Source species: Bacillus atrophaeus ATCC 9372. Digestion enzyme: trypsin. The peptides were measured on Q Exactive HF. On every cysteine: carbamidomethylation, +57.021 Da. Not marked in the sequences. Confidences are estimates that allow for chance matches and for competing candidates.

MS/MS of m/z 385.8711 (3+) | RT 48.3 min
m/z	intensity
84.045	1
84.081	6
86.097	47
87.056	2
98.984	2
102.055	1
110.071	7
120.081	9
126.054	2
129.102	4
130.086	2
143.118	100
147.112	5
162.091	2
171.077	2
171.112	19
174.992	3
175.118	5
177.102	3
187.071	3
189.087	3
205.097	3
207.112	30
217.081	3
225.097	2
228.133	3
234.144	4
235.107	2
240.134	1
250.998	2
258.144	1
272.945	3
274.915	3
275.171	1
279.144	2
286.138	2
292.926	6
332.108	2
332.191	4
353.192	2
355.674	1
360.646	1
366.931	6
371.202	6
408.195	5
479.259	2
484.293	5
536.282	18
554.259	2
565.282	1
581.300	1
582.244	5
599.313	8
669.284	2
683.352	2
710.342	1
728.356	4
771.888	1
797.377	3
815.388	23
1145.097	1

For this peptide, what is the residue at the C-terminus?
Lysine, symbol K.

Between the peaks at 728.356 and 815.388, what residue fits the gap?
The peaks are 87.032 apart, matching serine (S) with residue mass 87.032.

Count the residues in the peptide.
It contains 11 residues.

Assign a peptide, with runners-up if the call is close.
GLGISEDLHSK - high, 99%

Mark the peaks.
y1 = 147.112, y2 = 234.144, y3 = 371.202, y5 = 599.313, y6 = 728.356, y7 = 815.388, y7++ = 408.195, b2 = 171.112, b3 = 228.133, y1-H2O = 129.102, y1-NH3 = 130.086, y3-H2O = 353.192, y3-H2O++ = 177.102, y5-H2O = 581.300, y6-H2O = 710.342, y6-H2O++ = 355.674, y7-H2O = 797.377, a2 = 143.118, int SE-CO = 189.087, int SE = 217.081, int HS = 225.097, int GIS-H2O = 240.134, int GIS = 258.144, int SED = 332.108, E-H2O immonium = 84.045, K-NH3 immonium = 84.081, L/I immonium = 86.097, E immonium = 102.055, H immonium = 110.071

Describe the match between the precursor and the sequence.
The calculated m/z equals 385.8717; accordingly, the error equals -1.5 ppm.